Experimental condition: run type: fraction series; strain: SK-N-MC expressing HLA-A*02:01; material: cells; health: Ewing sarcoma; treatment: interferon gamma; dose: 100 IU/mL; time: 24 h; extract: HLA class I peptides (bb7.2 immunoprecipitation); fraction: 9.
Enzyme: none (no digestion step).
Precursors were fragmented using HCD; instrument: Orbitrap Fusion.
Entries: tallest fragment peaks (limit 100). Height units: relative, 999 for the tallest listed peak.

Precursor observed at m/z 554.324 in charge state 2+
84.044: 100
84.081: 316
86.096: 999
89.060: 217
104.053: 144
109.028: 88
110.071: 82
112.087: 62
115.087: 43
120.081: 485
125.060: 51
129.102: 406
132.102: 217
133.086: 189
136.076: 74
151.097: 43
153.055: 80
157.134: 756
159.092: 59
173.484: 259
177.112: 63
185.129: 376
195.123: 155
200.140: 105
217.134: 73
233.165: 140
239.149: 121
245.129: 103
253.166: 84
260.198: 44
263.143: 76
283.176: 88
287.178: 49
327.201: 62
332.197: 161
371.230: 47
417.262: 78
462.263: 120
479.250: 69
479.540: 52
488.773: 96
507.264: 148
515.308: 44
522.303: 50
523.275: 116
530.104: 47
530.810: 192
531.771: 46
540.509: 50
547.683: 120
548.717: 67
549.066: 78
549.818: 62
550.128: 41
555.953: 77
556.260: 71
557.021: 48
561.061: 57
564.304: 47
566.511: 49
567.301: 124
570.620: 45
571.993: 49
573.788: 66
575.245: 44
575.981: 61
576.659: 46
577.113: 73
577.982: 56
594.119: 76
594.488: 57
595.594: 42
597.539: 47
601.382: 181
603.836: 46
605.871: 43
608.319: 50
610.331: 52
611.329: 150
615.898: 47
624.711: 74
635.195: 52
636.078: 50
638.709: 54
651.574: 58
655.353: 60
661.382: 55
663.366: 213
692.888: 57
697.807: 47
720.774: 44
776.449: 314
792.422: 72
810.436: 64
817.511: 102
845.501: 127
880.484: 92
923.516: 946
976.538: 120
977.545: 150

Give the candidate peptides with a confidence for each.
ALFIRPFML
Est. probability: 99%
Runners-up: none

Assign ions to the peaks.
y1+ at 132.102, y2+ at 263.143, y4+ at 507.264, y5+ at 663.366, y6+ at 776.449, y7+ at 923.516, y7++ at 462.263, b2+ at 185.129, b3+ at 332.197, b5+ at 601.382, b7+ at 845.501, b8+ at 976.538, b8++ at 488.773, a2+ at 157.134, a7+ at 817.511, int. PF-CO at 217.134, int. PF at 245.129, int. FIR at 417.262, Imm-L/I at 86.096, Imm-M at 104.053, Imm-R-NH3 at 112.087, Imm-F at 120.081

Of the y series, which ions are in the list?
y1, y2, y4, y5, y6 and y7.